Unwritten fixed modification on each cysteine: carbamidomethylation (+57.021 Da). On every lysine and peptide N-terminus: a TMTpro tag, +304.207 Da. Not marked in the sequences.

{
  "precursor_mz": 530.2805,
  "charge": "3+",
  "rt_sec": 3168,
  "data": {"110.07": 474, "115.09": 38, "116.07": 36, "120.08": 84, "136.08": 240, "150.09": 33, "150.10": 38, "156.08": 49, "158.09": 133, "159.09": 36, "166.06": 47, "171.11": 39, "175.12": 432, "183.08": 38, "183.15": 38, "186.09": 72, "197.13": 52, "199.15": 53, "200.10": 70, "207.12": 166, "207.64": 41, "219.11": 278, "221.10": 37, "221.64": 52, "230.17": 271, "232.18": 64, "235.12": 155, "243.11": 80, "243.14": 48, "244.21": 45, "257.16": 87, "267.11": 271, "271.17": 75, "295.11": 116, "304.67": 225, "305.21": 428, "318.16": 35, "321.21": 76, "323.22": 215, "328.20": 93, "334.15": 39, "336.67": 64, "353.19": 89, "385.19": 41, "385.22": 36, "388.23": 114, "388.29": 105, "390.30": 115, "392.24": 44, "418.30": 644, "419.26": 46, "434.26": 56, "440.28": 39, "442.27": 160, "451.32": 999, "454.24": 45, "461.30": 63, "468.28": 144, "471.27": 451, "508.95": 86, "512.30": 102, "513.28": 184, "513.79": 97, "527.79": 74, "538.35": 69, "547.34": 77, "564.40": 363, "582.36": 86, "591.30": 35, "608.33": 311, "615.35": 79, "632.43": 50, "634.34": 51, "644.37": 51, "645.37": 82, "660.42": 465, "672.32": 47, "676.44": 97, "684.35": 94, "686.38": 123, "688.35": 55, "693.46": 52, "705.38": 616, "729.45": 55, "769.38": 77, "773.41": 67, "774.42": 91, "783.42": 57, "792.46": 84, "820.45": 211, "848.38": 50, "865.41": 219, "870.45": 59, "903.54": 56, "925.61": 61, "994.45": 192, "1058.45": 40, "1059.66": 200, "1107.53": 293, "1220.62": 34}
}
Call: LLECPHM(ox)NVR
Assignment confidence: 99%
Mods: oxidation on M7
Molecular formula: C61[13C]7H114N18[15N]2O19S2
Intensity explained: 45%
Bonds covered: 8 of 9
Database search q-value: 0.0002
From protein: Importin-4 (Ipo4, Q8VI75)
Organism: Mus musculus
Neutral mass: 1587.820 Da
Order not fixed by the main ion series: N8-V9
Ion assignments: 418.30 b1; 705.38 y6-CH4SO; 110.07 immonium H; 660.42 b3; 471.27 y4-CH4SO; 175.12 y1; 305.21 cleaved tag; 608.33 y5-CH4SO; 1107.53 y9-CH4SO; 304.67 y5-CH4SO++; 865.41 y7-CH4SO; 820.45 b4; 994.45 y8-CH4SO; 158.09 y1-NH3; 390.30 a1; 388.23 y3; 353.19 y6-CH4SO++; 257.16 y2-NH3; 508.95 p-CH4SO+++; 792.46 a4; 769.38 y6; 527.79 b6++; 336.67 y5++; 632.43 a3; 672.32 y5; 385.19 y6++; 1058.45 y8

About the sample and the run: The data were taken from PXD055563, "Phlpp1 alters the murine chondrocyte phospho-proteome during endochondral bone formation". Source species: Mus musculus. Experimental condition: material: chondrocytes; extract: total protein (unenriched); fraction: 05. Protein digestion was performed with trypsin. The measurements were made on Orbitrap Fusion Lumos.